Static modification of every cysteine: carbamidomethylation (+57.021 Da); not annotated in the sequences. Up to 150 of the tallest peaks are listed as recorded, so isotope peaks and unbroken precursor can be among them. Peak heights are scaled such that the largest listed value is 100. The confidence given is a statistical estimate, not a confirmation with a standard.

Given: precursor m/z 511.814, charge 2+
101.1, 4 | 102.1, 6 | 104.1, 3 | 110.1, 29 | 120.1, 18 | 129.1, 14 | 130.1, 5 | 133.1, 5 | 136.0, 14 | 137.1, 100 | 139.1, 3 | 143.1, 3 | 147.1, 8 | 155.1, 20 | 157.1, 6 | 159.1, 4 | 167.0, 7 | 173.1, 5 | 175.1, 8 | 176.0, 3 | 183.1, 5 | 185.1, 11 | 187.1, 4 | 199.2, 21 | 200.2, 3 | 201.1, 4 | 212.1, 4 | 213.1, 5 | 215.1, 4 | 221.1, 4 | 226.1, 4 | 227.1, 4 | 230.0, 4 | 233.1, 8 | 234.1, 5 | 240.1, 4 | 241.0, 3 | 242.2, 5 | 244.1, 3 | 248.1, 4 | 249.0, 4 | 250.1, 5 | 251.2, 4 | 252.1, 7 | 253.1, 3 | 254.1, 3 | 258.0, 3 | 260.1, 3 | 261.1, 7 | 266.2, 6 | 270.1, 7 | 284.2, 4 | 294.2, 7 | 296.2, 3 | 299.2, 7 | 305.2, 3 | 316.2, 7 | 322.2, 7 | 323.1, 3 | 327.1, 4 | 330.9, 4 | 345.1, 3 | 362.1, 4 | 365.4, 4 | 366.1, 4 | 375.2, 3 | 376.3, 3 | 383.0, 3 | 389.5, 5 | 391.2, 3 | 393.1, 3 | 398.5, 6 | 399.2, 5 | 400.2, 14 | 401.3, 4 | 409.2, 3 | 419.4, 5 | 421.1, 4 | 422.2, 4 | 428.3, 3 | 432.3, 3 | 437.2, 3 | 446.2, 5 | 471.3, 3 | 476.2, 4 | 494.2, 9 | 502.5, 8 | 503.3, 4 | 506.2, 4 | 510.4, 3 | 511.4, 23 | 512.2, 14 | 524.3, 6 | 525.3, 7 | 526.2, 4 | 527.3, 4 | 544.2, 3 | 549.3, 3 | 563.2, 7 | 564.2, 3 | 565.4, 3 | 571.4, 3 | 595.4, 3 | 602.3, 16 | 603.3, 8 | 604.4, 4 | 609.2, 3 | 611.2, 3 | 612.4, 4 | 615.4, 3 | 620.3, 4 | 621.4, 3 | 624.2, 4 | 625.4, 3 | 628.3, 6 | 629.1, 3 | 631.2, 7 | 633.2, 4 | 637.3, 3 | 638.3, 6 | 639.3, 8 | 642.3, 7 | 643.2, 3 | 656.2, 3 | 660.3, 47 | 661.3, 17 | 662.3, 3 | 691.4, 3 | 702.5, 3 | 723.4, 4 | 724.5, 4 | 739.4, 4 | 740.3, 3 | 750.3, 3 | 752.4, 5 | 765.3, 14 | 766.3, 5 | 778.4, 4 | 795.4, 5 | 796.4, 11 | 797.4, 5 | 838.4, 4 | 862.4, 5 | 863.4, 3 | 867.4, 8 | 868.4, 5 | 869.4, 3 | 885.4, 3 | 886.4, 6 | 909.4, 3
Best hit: LLK[+8.0142]PYTGSK[+8.0142], confident, 99%
PTMs: a heavy SILAC label on K3 and a heavy SILAC label on K9
Chemical formula: C35[13C]12H79N7[15N]4O13
Monoisotopic mass: 1021.6143 Da
Source protein: DNA mismatch repair protein Msh6 (MSH6, P52701)
Location: 147-155
Species: Homo sapiens
Order taken from the database: none
Marked peaks: y1 155.1 | y2 242.2 | y3 299.2 | y4 400.2 | y5 563.2 | y6 660.3 | y7 796.4 | b2 227.1 | y1-18 137.1 | a2 199.2 | immonium Y 136.0 | y4 isotope 401.3 | y6 isotope 661.3 | y7 isotope 797.4

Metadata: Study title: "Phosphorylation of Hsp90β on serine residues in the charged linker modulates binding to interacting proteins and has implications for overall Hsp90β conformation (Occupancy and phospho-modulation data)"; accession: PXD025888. Sampled organism(s): Homo sapiens. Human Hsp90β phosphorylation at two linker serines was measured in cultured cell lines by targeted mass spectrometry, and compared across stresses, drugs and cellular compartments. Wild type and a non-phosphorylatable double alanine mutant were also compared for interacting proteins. Mass spectrometer used: Orbitrap Fusion. Fragment masses are of low resolution, good to about 0.5 m/z.